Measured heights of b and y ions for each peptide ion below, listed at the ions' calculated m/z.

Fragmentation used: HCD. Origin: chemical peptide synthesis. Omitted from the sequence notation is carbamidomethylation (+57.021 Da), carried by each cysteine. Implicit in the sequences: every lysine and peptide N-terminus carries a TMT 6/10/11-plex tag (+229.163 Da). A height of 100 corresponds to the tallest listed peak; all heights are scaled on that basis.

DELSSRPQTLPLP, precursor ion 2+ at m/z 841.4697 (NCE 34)
116.0706: 19 (y_1)
229.1547: 7 (y_2)
326.2074: 13 (y_3)
345.1971: 30 (b_1)
439.2915: 4 (y_4)
459.2481: 7 (b_6^2)
474.2397: 21 (b_2)
507.7745: 2 (b_7^2)
571.8038: 6 (b_8^2)
587.3238: 10 (b_3)
622.3276: 22 (b_9^2)
668.3978: 2 (y_6)
674.3558: 7 (b_4)
678.8697: 54 (b_10^2)
727.3961: 64 (b_11^2)
761.3879: 4 (b_5)
765.4505: 2 (y_7)
783.9381: 100 (b_12^2)
917.4890: 6 (b_6)
921.5516: 1 (y_8)
1008.5837: 4 (y_9)
1095.6157: 8 (y_10)
1208.6997: 9 (y_11)
1243.6479: 4 (b_9)
1337.7423: 12 (y_12)
1356.7321: 17 (b_10)
1453.7848: 3 (b_11)
1566.8689: 2 (b_12)

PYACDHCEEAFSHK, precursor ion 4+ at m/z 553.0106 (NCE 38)
257.1710: 63 (y_2^2)
300.6870: 25 (y_3^2)
374.2212: 7 (y_4^2)
376.2757: 100 (y_1)
409.7397: 7 (y_5^2)
458.5538: 8 (y_9^3)
487.2236: 20 (b_6^2)
490.2863: 15 (b_2)
496.8961: 2 (y_10^3)
513.3347: 41 (y_2)
538.7823: 6 (y_7^2)
561.3234: 14 (b_3)
567.2389: 19 (b_7^2)
600.3667: 31 (y_3)
611.9222: 1 (b_13^3)
618.7977: 14 (y_8^2)
631.7602: 31 (b_8^2)
696.2815: 70 (b_9^2)
721.3541: 6 (b_4)
731.8000: 47 (b_10^2)
744.8406: 2 (y_10^2)
747.4351: 8 (y_4)
805.3343: 5 (b_11^2)
818.4722: 3 (y_5)
824.8559: 1 (y_11^2)
836.3810: 33 (b_5)
848.8503: 2 (b_12^2)
860.3745: 1 (y_12^2)
941.9061: 2 (y_13^2)
947.5148: 2 (y_6)
973.4399: 7 (b_6)

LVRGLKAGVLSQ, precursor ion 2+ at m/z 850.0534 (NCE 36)
147.0764: 13 (y_1)
234.1084: 15 (y_2)
343.2543: 14 (b_1)
347.1925: 4 (y_3)
442.3227: 8 (b_2)
563.3973: 19 (b_6^2)
598.4238: 13 (b_3)
598.9158: 19 (b_7^2)
627.4265: 59 (b_8^2)
629.3956: 2 (y_10^2)
655.4453: 4 (b_4)
676.9608: 100 (b_9^2)
678.9299: 3 (y_11^2)
733.5027: 81 (b_10^2)
777.0188: 56 (b_11^2)
931.5774: 4 (y_7)
1101.6830: 10 (y_9)
1253.8458: 2 (b_8)
1352.9142: 4 (b_9)
1356.8524: 5 (y_11)
1465.9983: 2 (b_10)

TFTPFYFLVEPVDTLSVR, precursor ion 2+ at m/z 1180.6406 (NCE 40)
175.1190: 31 (y_1)
274.1874: 8 (y_2)
331.2179: 58 (b_1)
361.2194: 7 (y_3)
474.3035: 7 (y_4)
478.2863: 62 (b_2)
508.2746: 4 (y_9^2)
575.3511: 100 (y_5)
579.3340: 56 (b_3)
676.3867: 3 (b_4)
690.3781: 7 (y_6)
789.4465: 2 (y_7)
823.4551: 26 (b_5)
886.4993: 57 (y_8)
986.5185: 28 (b_6)
1015.5419: 12 (y_9)
1114.6102: 14 (y_10)
1133.5869: 19 (b_7)
1227.6943: 13 (y_11)
1246.6710: 12 (b_8)
1345.7394: 5 (b_9)
1374.7627: 15 (y_12)
1474.7820: 5 (b_10)
1537.8260: 10 (y_13)
1684.8945: 4 (y_14)
1781.9473: 23 (y_15)
1882.9949: 2 (y_16)

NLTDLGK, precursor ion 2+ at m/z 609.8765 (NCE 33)
344.2131: 62 (b_1)
376.2757: 15 (y_1)
433.2972: 39 (y_2)
457.2972: 40 (b_2)
546.3813: 100 (y_3)
558.3448: 20 (b_3)
661.4082: 26 (y_4)
673.3718: 96 (b_4)
762.4559: 37 (y_5)
786.4559: 16 (b_5)
843.4774: 7 (b_6)
875.5400: 20 (y_6)